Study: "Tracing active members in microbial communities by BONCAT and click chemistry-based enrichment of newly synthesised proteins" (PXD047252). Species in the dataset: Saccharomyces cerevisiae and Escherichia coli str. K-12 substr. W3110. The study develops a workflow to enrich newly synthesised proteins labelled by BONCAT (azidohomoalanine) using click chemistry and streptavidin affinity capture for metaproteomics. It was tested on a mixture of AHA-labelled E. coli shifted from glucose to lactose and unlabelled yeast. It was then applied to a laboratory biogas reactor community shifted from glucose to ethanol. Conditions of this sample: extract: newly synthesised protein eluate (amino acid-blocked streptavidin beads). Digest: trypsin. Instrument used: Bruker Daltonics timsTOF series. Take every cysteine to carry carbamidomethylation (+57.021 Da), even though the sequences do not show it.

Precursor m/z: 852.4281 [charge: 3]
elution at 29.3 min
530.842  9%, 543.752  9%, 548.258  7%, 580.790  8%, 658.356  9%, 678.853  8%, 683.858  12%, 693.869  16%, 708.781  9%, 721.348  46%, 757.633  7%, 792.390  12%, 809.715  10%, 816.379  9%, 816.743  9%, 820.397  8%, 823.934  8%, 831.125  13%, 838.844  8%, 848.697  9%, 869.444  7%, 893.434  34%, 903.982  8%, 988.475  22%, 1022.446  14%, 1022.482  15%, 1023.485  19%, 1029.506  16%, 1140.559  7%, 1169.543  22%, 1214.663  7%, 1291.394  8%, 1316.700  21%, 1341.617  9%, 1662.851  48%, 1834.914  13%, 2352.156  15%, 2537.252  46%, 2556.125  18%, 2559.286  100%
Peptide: LLTWREETGKTAFETAPQYEGK [90%]
Theoretical neutral mass: 2554.2704 Da | Bonds covered: 8 of 21 | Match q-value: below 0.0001 | Species: Escherichia coli | Measured neutral mass: 2554.262 Da
Fragment ions: 658.356 b11++, 693.869 b12++, 721.348 y6, 792.390 y7, 893.434 y8, 1022.482 y9, 1169.543 y10, 1214.663 b10, 1341.617 y12, 1662.851 b14, 1834.914 b16, 2352.156 b20